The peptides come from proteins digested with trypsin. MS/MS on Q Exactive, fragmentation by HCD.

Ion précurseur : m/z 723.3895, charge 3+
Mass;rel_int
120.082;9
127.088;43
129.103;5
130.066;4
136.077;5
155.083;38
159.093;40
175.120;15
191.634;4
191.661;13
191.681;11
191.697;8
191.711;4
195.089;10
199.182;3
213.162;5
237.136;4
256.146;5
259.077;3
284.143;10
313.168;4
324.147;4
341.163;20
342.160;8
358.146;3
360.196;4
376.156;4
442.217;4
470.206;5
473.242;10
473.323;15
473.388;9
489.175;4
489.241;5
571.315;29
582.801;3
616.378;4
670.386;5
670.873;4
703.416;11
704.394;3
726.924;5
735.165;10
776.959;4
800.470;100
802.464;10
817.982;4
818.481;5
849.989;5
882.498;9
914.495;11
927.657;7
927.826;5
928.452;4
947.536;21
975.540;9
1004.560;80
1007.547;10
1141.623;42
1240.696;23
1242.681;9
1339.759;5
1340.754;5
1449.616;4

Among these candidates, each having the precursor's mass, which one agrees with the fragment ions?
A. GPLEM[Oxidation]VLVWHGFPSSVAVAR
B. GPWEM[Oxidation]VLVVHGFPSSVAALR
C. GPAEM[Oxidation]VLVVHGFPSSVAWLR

GPWEM[Oxidation]VLVVHGFPSSVAALR (B).

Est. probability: 99%
Peak labels: 120.08: F immonium; 127.09: a2; 155.08: b2; 159.09: W immonium; 175.12: y1; 195.09: HG internal; 213.16: VL internal; 237.14: VH internal; 256.15: PW-CO internal; 284.14: PW internal; 313.17: a3; 341.16: b3; 342.16: HGF internal; 358.15: EM[Oxidation]V-H2O internal; 360.20: M[Oxidation]VL internal; 376.16: EM[Oxidation]V internal; 470.21: b4; 489.24: EM[Oxidation]VL internal; 571.32: y11^2+; 582.80: b10^2+; 616.38: y6; 670.39: y13^2+; 703.42: y7; 726.92: y14^2+; 800.47: y8; 817.98: y16-CH4SO^2+; 818.48: y16-CH4SO^2+ 13C; 849.99: y16^2+; 882.50: y17-CH4SO^2+; 914.50: y17^2+; 947.54: y9; 975.54: y18-CH4SO^2+; 1004.56: y10; 1007.55: y18^2+; 1141.62: y11; 1240.70: y12; 1339.76: y13; 1340.75: y13 13C